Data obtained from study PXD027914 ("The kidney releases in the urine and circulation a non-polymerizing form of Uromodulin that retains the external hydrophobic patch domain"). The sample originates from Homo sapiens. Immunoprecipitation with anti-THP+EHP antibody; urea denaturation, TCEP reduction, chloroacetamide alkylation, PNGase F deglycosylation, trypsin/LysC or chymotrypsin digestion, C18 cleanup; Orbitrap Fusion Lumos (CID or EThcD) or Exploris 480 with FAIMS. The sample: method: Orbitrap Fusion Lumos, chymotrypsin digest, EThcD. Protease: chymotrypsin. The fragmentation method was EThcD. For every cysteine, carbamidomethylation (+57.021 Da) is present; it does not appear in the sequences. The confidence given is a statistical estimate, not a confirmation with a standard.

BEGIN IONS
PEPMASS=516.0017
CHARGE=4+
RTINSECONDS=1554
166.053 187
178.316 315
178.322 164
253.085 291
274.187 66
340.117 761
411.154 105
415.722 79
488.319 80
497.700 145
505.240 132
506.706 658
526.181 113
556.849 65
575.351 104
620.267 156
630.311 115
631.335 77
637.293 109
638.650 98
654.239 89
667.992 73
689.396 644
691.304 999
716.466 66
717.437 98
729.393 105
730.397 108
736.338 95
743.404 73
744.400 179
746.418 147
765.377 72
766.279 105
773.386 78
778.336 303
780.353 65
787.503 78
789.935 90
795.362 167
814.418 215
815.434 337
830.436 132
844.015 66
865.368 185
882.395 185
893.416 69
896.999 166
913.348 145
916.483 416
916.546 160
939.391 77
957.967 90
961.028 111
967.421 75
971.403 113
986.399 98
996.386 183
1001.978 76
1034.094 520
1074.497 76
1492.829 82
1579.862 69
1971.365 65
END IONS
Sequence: MKLNSDGSHSKGDGIPDRF
Match probability: 0.90
Alternatives: n/a
Mods: none; Precursor error: +1.5 ppm; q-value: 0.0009; Organism: Homo sapiens; Measured neutral mass: 2059.978 Da
What each peak is: z5 631.335, z14(2+) 736.338, z17(2+) 893.416, z18(3+) 638.650, c10 1074.497, c12(2+) 630.311